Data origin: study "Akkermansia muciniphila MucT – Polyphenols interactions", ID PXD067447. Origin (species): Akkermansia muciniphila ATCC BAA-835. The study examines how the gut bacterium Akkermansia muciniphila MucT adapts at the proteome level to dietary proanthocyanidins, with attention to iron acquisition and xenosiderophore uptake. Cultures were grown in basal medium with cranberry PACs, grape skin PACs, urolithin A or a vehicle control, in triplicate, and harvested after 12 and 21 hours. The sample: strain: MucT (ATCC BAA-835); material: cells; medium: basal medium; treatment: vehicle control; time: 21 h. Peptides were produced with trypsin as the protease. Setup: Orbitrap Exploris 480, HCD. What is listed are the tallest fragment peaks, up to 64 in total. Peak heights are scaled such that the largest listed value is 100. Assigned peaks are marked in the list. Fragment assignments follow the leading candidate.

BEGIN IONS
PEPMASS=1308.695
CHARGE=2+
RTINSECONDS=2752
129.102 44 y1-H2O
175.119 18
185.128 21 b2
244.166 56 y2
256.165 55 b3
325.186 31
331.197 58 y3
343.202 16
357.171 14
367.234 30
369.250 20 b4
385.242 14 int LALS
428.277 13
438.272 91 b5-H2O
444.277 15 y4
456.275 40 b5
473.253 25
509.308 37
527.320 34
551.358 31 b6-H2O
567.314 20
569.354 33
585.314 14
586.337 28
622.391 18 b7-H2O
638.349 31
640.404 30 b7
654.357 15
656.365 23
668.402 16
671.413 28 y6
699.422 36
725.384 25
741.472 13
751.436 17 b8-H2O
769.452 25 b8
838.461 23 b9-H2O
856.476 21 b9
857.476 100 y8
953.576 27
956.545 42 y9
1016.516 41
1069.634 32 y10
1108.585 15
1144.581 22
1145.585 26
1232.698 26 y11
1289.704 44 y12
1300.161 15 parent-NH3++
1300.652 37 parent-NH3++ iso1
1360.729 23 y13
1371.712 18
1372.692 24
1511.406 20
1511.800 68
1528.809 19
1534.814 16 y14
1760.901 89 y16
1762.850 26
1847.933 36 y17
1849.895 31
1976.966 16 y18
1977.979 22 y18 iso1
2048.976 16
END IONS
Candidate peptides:
  ALALSLAESPEC(pam)AGYLVGENILSPK [90%]
PTMs: propionamide on C12; Formula: C116H190N28O38S; Monoisotopic mass: 2615.3517 Da; Cleavages seen: 18 of 24; Protein's organism: Akkermansia muciniphila; Measured neutral mass: 2615.375 Da